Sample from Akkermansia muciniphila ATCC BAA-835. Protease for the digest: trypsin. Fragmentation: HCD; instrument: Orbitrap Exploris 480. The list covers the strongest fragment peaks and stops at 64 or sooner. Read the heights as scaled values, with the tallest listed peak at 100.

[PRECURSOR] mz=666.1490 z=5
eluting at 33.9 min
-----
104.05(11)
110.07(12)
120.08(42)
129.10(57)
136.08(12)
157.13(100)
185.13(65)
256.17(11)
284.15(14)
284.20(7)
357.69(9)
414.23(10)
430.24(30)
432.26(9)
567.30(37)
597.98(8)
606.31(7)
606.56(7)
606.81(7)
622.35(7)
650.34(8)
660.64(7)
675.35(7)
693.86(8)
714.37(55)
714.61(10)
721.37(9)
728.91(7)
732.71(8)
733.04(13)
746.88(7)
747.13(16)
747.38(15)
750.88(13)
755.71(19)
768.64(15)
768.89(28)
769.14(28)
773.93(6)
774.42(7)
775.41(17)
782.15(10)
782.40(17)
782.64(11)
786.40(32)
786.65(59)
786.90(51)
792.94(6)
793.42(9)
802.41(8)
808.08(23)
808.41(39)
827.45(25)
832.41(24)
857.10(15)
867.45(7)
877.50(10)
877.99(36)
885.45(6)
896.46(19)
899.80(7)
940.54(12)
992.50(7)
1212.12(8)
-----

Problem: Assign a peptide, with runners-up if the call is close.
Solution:
#1 ALASMGVKFPEGSFIKYNSGNSTLLFHGTPR	very high, 99%

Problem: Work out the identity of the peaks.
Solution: {"y4": 430.24, "y5": 567.30, "y5²⁺": 284.15, "y6": 714.37, "y6²⁺": 357.69, "y7": 827.45, "y7²⁺": 414.23, "y8": 940.54, "y13²⁺": 693.86, "y14²⁺": 750.88, "y15²⁺": 832.41, "y16²⁺": 896.46, "y16³⁺": 597.98, "y20³⁺": 732.71, "y22³⁺": 808.08, "y23³⁺": 857.10, "y24³⁺": 899.80, "b2": 185.13, "b3": 256.17, "a2": 157.13, "internal GVKF": 432.26, "imm M": 104.05, "imm H": 110.07, "imm F": 120.08, "imm Y": 136.08, "y20³⁺ isotope": 733.04}

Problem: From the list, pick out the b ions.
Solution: b2 and b3.

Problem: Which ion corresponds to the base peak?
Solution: m/z 157.13 is assigned as a2, that is, the first 2 residues (AL), charge 1+, minus CO.

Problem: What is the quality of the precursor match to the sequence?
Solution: Using the theoretical m/z of 666.1456, one obtains an error of +5.1 ppm.